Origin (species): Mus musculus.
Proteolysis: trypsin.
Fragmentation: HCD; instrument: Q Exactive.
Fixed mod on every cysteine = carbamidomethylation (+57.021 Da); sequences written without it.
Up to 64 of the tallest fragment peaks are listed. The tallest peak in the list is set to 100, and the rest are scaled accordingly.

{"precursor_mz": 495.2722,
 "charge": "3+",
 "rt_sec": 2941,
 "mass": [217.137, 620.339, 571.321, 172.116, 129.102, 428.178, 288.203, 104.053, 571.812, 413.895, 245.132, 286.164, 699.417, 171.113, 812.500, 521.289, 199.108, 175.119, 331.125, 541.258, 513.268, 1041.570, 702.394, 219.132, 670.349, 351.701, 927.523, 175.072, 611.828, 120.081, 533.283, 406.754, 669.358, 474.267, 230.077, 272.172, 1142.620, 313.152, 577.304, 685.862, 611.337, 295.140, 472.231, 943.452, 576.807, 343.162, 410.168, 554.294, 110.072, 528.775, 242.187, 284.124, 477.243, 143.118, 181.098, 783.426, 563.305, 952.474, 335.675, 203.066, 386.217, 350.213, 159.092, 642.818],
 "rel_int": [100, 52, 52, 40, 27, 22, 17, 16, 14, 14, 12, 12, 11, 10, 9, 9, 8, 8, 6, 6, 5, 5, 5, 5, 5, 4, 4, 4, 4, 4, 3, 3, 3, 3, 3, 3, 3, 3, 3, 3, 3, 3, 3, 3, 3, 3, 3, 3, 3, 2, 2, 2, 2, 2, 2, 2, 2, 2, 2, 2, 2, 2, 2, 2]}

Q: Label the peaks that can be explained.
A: 104.053: Imm-M, 171.113: int(PT-CO), 175.119: y1, 181.098: int(PT-H2O), 199.108: int(PT), 217.137: a2, 230.077: int(ND), 242.187: int(LK), 245.132: b2, 284.124: int(PGE), 286.164: y5(2+), 288.203: y2, 295.140: int(PTN-H2O), 313.152: int(PTN), 331.125: int(TND), 343.162: int(NDL), 350.213: y6(2+), 406.754: y7(2+), 413.895: y11(3+), 428.178: int(PTND), 474.267: y4, 521.289: y9(2+), 554.294: y5-NH3, 571.321: y5, 571.812: y10(2+), 611.337: y11-H2O(2+), 611.828: y11-NH3(2+), 620.339: y11(2+), 669.358: int(PTNDLK), 699.417: y6, 812.500: y7, 927.523: y8, 1041.570: y9, 1142.620: y10

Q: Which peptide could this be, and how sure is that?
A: MIPTNDLKPGELR (confidence 0.99)